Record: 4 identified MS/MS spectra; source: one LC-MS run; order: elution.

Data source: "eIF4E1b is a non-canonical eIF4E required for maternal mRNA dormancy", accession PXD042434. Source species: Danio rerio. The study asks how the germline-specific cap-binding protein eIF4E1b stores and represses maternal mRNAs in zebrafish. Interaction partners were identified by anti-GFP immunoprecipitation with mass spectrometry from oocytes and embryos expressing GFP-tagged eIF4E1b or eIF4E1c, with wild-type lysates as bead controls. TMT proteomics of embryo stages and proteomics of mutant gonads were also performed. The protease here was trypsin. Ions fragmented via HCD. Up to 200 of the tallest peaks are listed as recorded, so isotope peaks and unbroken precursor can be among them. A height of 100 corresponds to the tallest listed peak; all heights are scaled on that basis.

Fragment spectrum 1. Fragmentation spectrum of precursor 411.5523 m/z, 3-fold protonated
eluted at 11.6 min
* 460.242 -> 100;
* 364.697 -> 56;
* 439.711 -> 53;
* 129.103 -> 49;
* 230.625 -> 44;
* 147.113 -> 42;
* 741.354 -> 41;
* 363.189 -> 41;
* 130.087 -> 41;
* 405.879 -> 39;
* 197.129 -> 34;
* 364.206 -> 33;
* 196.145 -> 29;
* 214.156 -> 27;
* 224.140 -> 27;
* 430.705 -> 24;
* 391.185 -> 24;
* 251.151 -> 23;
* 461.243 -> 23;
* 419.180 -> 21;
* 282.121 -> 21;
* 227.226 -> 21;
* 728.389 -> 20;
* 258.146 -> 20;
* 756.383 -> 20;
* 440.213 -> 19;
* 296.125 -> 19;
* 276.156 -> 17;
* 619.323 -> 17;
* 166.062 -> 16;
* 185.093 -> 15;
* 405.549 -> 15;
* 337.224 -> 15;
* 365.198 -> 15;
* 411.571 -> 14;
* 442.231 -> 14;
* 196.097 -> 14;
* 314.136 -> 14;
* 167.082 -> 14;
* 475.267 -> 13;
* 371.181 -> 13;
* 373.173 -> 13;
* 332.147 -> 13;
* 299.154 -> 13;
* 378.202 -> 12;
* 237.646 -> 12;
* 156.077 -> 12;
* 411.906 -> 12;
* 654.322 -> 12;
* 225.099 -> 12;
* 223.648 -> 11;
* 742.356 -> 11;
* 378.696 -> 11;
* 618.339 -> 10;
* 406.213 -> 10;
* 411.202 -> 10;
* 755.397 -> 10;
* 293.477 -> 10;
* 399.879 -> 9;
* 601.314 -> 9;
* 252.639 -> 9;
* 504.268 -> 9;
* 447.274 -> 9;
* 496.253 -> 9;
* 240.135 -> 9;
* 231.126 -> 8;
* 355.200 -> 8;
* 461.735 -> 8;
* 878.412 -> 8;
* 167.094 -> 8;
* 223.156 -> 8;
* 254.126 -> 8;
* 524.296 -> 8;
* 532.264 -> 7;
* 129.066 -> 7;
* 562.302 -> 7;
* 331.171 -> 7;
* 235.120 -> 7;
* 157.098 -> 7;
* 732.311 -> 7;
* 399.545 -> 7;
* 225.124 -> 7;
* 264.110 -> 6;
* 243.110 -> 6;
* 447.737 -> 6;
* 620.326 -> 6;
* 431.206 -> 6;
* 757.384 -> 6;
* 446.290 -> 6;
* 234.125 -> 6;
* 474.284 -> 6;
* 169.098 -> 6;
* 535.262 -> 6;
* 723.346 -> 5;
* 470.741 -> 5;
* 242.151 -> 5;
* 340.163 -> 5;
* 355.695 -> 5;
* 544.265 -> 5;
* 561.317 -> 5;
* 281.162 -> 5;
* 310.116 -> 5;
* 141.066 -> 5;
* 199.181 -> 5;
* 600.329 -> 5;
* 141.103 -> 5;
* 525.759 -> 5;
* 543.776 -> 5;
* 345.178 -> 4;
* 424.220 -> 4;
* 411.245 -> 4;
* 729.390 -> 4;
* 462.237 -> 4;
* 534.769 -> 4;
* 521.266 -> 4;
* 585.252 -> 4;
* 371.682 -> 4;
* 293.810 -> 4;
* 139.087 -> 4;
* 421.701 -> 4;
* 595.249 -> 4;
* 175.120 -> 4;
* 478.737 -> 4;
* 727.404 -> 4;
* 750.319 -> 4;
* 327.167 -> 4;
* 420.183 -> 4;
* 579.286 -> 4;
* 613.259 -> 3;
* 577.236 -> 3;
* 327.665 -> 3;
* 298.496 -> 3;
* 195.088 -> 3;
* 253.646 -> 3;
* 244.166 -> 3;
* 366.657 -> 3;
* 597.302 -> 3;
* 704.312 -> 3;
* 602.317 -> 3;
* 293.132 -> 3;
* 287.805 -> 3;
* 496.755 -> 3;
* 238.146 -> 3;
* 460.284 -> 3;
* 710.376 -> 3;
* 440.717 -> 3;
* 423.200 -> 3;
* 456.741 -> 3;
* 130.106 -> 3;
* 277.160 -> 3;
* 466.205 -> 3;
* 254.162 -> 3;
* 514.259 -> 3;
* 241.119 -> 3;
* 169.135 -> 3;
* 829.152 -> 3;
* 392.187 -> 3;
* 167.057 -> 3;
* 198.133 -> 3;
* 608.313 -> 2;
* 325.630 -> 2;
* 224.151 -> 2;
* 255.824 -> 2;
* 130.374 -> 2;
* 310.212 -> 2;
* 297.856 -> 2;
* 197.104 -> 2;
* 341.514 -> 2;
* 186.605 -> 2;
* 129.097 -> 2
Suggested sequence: QLIHSGHPSEK
Certainty: 0.99
Modifications: none
Share of listed intensity explained: 63%
Taxon: Danio rerio
Fragment annotation:
147.113,y(1) +K
276.156,y(2) +E
363.189,y(3) +S
460.242,y(4) +P
230.625,y(4)^2+
597.302,y(5) +H
299.154,y(5)^2+
654.322,y(6) +G
327.665,y(6)^2+
741.354,y(7) +S
371.181,y(7)^2+
878.412,y(8) +H
439.711,y(8)^2+
293.477,y(8)^3+
496.253,y(9)^2+ +I
331.171,y(9)^3+
242.151,b(2) +QL
543.776,b(10)^2+
129.103,y(1)-18
130.087,y(1)-17
258.146,y(2)-18
345.178,y(3)-18
442.231,y(4)-18
579.286,y(5)-18
723.346,y(7)-18
430.705,y(8)-18^2+
224.140,b(2)-18
225.124,b(2)-17
337.224,b(3)-18
474.284,b(4)-18
475.267,b(4)-17
237.646,b(4)-18^2+
561.317,b(5)-18
562.302,b(5)-17
281.162,b(5)-18^2+
618.339,b(6)-18
619.323,b(6)-17
755.397,b(7)-18
756.383,b(7)-17
378.202,b(7)-18^2+
378.696,b(7)-17^2+
470.741,b(9)-17^2+
534.769,b(10)-18^2+
535.262,b(10)-17^2+
214.156,a(2)
405.549,p-18^3+
405.879,p-17^3+
157.098,internal-PS-28
167.082,internal-PS-18
167.094,internal-GH-28
185.093,internal-PS
195.088,internal-GH
197.104,internal-HS-28
223.156,internal-IH-28
225.099,internal-HS
235.120,internal-HP
251.151,internal-IH
264.110,internal-HSG-18
282.121,internal-HSG
296.125,internal-PSE-18
314.136,internal-PSE
419.180,internal-HSGH
130.106,y(1)-18 M+1
231.126,y(4)^2+ M+1
238.146,b(4)-18^2+ M+1
277.160,y(2) M+1
293.810,y(8)^3+ M+1
371.682,y(7)^2+ M+1
406.213,p-17^3+ M+1
420.183,internal-HSGH M+1
431.206,y(8)-18^2+ M+1
440.213,y(8)^2+ M+1
440.717,y(8)^2+ M+2
461.243,y(4) M+1
496.755,y(9)^2+ M+1
620.326,b(6)-17 M+1
742.356,y(7) M+1
757.384,b(7)-17 M+1

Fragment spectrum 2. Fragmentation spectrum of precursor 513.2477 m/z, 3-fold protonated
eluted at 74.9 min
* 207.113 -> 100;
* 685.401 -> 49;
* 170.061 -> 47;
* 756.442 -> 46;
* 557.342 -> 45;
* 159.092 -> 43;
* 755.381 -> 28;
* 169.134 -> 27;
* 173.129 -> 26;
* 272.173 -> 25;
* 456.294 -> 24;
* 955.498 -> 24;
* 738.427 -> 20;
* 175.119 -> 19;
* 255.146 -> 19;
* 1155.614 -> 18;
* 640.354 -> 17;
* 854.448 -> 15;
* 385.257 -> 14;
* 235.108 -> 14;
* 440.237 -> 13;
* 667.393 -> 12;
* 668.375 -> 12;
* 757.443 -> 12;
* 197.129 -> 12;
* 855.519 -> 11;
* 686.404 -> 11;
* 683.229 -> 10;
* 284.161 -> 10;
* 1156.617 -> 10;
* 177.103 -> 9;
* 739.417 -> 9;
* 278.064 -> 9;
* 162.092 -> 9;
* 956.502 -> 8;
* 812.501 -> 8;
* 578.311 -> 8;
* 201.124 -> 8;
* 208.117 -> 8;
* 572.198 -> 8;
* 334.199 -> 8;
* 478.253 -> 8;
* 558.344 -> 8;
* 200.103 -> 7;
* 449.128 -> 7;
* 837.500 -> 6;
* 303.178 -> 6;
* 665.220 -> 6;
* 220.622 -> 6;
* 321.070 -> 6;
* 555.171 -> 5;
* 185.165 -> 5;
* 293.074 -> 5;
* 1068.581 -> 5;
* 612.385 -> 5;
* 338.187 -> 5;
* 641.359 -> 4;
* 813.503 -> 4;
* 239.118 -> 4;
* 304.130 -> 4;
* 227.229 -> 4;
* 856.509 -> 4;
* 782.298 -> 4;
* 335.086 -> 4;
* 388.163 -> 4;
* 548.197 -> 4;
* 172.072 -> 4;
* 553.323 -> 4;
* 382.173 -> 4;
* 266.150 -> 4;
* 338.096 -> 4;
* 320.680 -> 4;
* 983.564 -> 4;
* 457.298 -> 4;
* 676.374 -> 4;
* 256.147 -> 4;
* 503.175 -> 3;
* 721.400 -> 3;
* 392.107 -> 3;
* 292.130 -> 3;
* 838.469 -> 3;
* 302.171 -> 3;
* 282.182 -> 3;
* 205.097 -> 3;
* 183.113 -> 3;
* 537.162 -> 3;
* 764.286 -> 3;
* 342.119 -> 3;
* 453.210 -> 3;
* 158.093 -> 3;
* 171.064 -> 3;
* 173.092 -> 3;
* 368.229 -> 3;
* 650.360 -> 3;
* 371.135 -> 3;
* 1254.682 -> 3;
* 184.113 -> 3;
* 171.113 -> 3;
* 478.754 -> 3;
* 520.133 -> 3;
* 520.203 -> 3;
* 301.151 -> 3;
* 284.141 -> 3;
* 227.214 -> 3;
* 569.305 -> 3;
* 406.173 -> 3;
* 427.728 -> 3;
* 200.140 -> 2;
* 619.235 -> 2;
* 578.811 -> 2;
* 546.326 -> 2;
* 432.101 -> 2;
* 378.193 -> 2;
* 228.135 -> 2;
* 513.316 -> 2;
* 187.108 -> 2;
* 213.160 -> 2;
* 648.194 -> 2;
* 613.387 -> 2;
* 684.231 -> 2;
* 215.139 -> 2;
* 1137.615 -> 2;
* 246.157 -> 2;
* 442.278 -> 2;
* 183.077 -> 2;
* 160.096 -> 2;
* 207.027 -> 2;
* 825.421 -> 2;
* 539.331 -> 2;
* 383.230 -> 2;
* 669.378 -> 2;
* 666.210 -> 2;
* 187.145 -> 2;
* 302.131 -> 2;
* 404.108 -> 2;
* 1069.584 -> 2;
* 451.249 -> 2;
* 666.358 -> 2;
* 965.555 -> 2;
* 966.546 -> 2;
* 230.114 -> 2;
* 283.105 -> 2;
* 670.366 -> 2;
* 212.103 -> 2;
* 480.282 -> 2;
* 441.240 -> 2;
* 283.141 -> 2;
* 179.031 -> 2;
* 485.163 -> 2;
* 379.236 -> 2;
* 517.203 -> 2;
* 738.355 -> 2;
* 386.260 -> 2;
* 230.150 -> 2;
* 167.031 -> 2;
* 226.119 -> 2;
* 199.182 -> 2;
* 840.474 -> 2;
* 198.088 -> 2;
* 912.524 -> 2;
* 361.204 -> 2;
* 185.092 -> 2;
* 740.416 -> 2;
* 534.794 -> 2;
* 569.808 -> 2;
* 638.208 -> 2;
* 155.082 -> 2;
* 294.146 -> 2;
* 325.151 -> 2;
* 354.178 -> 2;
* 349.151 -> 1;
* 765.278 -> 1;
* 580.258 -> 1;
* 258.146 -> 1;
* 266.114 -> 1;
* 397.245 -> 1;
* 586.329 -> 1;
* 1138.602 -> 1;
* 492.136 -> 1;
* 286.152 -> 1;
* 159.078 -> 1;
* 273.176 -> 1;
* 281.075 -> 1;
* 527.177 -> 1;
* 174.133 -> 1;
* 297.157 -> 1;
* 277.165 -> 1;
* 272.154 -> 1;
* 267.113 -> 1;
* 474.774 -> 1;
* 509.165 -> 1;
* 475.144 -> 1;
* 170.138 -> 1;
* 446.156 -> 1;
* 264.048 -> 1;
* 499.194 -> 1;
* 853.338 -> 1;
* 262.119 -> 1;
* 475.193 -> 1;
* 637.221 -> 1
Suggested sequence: SFGGGC[+45.9877]QVAQTALPR
Certainty: 0.90
Taxon: Danio rerio
Fragment annotation:
175.119,y(1) +R
272.173,y(2) +P
385.257,y(3) +L
456.294,y(4) +A
557.342,y(5) +T
685.401,y(6) +Q
756.442,y(7) +A
983.564,y(9) +QV
235.108,b(2) +SF
292.130,b(3) +G
349.151,b(4) +G
406.173,b(5) +G
555.171,b(6) +C[+45.9877]
683.229,b(7) +Q
782.298,b(8) +V
853.338,b(9) +A
158.093,y(1)-17
255.146,y(2)-17
368.229,y(3)-17
539.331,y(5)-18
667.393,y(6)-18
668.375,y(6)-17
334.199,y(6)-18^2+
738.427,y(7)-18
739.417,y(7)-17
837.500,y(8)-18
965.555,y(9)-18
966.546,y(9)-17
388.163,b(5)-18
537.162,b(6)-18
665.220,b(7)-18
764.286,b(8)-18
765.278,b(8)-17
207.113,a(2)
527.177,a(6)
155.082,internal-TA-18
171.113,internal-VA
172.072,internal-GGG
173.092,internal-TA
177.103,internal-FG-28
179.031,internal-GC[+45.9877]-28
200.103,internal-AQ
200.140,internal-QV-28
205.097,internal-FG
207.027,internal-GC[+45.9877]
212.103,internal-QT-18
228.135,internal-QV
230.114,internal-QT
262.119,internal-FGG
264.048,internal-GGC[+45.9877]
278.064,internal-C[+45.9877]Q
282.182,internal-ALP
283.141,internal-AQT-18
301.151,internal-AQT
321.070,internal-GGGC[+45.9877]
335.086,internal-GC[+45.9877]Q
383.230,internal-TALP
392.107,internal-GGC[+45.9877]Q
208.117,a(2) M+1
256.147,y(2)-17 M+1
273.176,y(2) M+1
386.260,y(3) M+1
457.298,y(4) M+1
558.344,y(5) M+1
669.378,y(6)-17 M+1
684.231,b(7) M+1
686.404,y(6) M+1
740.416,y(7)-17 M+1
757.443,y(7) M+1
Probably mixed in: WPVSLTVDSLHQR/3 at m/z 513.28, with b(2) 284.141, y(2) 303.178, y(3) 440.237, y(4) 553.323, y(5) 640.354, y(6) 755.381, y(7) 854.448, y(8) 955.498, y(9) 1068.581, y(10) 1155.614, y(11) 1254.682

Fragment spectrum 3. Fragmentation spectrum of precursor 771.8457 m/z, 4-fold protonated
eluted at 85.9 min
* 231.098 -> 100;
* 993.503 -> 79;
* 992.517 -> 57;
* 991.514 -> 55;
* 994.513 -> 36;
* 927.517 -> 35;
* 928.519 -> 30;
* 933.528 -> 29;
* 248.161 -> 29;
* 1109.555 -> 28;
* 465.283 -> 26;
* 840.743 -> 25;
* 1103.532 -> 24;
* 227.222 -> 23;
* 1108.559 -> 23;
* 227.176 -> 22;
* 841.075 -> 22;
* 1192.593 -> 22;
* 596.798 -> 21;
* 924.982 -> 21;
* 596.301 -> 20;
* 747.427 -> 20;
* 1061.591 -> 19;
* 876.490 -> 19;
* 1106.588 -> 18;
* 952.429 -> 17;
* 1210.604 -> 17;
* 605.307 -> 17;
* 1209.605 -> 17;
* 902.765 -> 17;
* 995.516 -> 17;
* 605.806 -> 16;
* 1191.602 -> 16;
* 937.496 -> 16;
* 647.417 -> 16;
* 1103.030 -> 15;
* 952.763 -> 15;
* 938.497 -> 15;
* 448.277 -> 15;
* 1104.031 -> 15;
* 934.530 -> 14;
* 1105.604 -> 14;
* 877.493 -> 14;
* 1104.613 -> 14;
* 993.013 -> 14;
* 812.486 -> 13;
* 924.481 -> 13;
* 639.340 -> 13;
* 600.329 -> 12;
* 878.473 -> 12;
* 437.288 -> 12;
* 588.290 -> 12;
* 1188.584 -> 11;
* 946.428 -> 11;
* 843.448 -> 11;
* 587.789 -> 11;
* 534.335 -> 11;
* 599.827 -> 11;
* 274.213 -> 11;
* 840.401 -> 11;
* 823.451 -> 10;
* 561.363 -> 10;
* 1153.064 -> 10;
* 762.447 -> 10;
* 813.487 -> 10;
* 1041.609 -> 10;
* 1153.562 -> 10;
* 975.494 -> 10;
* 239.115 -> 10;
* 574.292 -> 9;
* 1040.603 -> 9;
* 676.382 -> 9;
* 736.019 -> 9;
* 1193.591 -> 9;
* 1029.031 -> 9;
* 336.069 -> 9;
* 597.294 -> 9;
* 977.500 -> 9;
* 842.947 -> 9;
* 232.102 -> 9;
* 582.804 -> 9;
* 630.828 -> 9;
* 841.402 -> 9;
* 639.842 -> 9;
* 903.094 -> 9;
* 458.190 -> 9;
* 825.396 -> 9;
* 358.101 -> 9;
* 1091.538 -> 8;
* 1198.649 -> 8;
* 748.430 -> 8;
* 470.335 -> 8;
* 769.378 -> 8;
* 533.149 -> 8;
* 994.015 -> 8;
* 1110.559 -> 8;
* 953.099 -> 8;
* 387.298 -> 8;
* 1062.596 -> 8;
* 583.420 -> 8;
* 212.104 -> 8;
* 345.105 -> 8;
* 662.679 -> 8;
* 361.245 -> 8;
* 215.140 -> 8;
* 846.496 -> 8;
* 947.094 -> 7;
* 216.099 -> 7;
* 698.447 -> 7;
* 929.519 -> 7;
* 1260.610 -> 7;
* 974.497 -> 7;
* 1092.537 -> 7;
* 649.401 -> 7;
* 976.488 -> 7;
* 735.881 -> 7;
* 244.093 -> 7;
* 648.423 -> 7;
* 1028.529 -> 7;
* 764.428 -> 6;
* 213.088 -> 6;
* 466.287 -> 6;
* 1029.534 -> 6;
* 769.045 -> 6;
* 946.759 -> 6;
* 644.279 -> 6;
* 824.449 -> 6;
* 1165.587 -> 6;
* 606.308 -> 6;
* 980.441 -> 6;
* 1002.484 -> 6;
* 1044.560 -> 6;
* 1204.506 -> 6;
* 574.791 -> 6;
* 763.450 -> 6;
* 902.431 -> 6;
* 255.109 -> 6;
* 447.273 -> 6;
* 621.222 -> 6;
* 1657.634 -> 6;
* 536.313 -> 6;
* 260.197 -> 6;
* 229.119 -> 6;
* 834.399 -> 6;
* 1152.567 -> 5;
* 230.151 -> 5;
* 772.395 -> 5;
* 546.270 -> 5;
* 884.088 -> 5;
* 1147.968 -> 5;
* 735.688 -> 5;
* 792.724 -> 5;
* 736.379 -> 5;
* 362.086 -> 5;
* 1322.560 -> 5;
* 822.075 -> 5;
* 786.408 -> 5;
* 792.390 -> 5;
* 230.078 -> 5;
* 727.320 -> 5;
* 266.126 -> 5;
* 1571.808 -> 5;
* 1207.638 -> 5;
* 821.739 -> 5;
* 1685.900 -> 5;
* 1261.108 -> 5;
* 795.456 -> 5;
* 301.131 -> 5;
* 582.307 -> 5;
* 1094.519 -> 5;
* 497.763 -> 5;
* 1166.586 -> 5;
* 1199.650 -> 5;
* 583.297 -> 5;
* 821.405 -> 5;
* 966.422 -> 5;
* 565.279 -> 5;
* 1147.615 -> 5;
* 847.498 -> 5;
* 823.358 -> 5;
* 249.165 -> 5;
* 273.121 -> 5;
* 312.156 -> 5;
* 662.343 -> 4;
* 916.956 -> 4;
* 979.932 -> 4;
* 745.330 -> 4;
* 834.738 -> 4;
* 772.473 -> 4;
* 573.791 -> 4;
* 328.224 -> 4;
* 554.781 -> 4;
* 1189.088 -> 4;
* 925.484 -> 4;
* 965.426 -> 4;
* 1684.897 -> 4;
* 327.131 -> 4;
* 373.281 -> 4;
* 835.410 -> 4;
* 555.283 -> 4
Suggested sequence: TEC[+45.9877]GEGSAVC[+45.9877]AHYLTSGQHQSVGELSLTK
Certainty: 0.90
Taxon: Danio rerio
Fragment annotation:
248.161,y(2) +TK
361.245,y(3) +L
448.277,y(4) +S
561.363,y(5) +L
747.427,y(7) +GE
846.496,y(8) +V
933.528,y(9) +S
1061.591,y(10) +Q
1198.649,y(11) +H
599.827,y(11)^2+
735.881,y(14)^2+ +SGQ
1571.808,y(15) +T
786.408,y(15)^2+
1684.897,y(16) +L
842.947,y(16)^2+
924.481,y(17)^2+ +Y
662.343,y(18)^3+ +H
1028.529,y(19)^2+ +A
1103.030,y(20)^2+ +C[+45.9877]
735.688,y(20)^3+
1152.567,y(21)^2+ +V
792.390,y(22)^3+ +A
821.405,y(23)^3+ +S
840.401,y(24)^3+ +G
902.431,y(26)^3+ +GE
231.098,b(2) +TE
230.151,y(2)-18
1044.560,y(10)-17
1094.519,y(20)-17^2+
213.088,b(2)-18
362.086,b(3)-18
216.099,internal-GSA
244.093,internal-GEG
255.109,internal-SGQ-18
273.121,internal-SGQ
336.069,internal-EC[+45.9877]G
358.101,internal-C[+45.9877]AH
232.102,b(2) M+1
249.165,y(2) M+1
600.329,y(11)^2+ M+1
662.679,y(18)^3+ M+1
736.019,y(20)^3+ M+1
736.379,y(14)^2+ M+1
748.430,y(7) M+1
792.724,y(22)^3+ M+1
821.739,y(23)^3+ M+1
822.075,y(23)^3+ M+2
843.448,y(16)^2+ M+1
847.498,y(8) M+1
902.765,y(26)^3+ M+1
903.094,y(26)^3+ M+2
924.982,y(17)^2+ M+1
925.484,y(17)^2+ M+2
934.530,y(9) M+1
1029.031,y(19)^2+ M+1
1029.534,y(19)^2+ M+2
1062.596,y(10) M+1
1103.532,y(20)^2+ M+1
1104.031,y(20)^2+ M+2
1153.064,y(21)^2+ M+1
1153.562,y(21)^2+ M+2
1199.650,y(11) M+1
1685.900,y(16) M+1

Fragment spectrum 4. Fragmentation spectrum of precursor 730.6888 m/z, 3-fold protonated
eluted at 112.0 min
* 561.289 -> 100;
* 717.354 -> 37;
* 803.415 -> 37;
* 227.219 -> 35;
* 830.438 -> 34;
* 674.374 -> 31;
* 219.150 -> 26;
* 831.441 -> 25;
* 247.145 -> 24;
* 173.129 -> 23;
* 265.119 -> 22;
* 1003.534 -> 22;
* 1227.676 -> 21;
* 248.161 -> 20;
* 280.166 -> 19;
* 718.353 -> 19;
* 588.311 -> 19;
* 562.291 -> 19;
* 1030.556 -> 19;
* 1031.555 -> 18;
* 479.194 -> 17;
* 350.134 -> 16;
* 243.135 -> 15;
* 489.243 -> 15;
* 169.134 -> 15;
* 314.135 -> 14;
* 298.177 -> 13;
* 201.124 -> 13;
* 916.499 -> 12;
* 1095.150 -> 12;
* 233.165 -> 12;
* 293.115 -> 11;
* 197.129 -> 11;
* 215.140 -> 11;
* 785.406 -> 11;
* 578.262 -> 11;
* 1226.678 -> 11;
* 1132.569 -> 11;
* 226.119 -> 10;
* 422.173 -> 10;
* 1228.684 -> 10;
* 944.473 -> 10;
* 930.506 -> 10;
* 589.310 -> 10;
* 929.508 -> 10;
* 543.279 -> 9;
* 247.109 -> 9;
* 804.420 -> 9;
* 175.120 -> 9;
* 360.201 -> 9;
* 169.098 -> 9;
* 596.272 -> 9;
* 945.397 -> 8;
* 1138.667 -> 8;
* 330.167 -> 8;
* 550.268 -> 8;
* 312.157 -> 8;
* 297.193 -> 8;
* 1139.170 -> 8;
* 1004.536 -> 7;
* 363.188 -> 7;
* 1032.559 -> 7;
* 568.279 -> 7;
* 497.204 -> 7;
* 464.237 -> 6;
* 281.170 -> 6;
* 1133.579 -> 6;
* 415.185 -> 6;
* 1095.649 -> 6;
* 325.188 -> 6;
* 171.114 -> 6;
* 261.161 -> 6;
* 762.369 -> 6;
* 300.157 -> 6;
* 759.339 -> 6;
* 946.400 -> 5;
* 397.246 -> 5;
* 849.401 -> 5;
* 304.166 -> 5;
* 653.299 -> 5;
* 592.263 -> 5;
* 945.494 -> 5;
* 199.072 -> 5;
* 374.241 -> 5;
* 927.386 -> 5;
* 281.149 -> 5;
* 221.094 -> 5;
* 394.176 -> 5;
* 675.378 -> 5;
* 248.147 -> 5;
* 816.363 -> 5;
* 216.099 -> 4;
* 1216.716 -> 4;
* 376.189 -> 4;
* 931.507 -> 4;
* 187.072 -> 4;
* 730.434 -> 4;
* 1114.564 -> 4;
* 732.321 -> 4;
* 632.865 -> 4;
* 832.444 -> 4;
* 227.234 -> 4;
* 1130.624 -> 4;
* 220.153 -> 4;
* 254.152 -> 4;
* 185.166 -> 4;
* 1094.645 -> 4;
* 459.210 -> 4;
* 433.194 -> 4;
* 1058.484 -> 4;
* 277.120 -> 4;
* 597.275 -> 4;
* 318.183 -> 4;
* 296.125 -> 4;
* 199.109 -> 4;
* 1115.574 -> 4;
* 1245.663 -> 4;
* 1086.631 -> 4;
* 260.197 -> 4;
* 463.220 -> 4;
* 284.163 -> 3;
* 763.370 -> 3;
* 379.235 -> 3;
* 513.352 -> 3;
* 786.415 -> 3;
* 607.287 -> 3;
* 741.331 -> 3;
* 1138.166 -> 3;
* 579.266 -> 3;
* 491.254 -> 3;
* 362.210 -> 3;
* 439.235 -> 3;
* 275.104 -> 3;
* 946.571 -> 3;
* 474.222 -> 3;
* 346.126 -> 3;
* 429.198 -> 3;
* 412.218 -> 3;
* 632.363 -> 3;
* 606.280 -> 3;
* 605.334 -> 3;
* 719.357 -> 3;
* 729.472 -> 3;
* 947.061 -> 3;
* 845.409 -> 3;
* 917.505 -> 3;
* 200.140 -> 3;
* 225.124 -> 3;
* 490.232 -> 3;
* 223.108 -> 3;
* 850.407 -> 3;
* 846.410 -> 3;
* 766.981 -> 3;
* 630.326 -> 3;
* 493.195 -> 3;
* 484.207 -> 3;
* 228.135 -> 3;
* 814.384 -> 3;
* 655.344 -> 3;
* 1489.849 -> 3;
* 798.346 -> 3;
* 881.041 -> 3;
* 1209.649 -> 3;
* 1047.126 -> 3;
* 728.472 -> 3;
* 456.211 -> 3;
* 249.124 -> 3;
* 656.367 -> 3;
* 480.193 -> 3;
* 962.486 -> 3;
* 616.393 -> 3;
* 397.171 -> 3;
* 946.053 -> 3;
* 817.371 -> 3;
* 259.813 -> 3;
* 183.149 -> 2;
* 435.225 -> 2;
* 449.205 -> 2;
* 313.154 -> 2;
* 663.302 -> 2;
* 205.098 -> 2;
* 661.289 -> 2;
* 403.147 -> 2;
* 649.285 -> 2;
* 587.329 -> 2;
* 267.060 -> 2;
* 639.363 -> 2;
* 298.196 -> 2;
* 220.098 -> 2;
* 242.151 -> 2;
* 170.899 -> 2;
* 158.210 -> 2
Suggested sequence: EYFGVYGEIESIELPTDTK
Certainty: 0.99
Modifications: none
Share of listed intensity explained: 38%
Taxon: Danio rerio
Fragment annotation:
248.161,y(2) +TK
363.188,y(3) +D
464.237,y(4) +T
561.289,y(5) +P
281.149,y(5)^2+
674.374,y(6) +L
803.415,y(7) +E
916.499,y(8) +I
1003.534,y(9) +S
1132.569,y(10) +E
1245.663,y(11) +I
293.115,b(2) +EY
497.204,b(4) +FG
596.272,b(5) +V
759.339,b(6) +Y
816.363,b(7) +G
945.397,b(8) +E
1058.484,b(9) +I
543.279,y(5)-18
656.367,y(6)-18
785.406,y(7)-18
1114.564,y(10)-18
275.104,b(2)-18
422.173,b(3)-18
479.194,b(4)-18
578.262,b(5)-18
741.331,b(6)-18
798.346,b(7)-18
927.386,b(8)-18
265.119,a(2)
568.279,a(5)
296.125,internal-PTD-18
300.157,internal-GEI
304.166,internal-FGV
312.157,internal-IES-18
314.135,internal-PTD
330.167,internal-IES
350.134,internal-YGE
415.185,internal-PTDT
429.198,internal-GEIE
449.205,internal-VYGE
459.210,internal-EIES
463.220,internal-YGEI
480.193,b(4)-18 M+1
562.291,y(5) M+1
579.266,b(5)-18 M+1
597.275,b(5) M+1
675.378,y(6) M+1
786.415,y(7)-18 M+1
804.420,y(7) M+1
817.371,b(7) M+1
917.505,y(8) M+1
946.400,b(8) M+1
1004.536,y(9) M+1
1115.574,y(10)-18 M+1
1133.579,y(10) M+1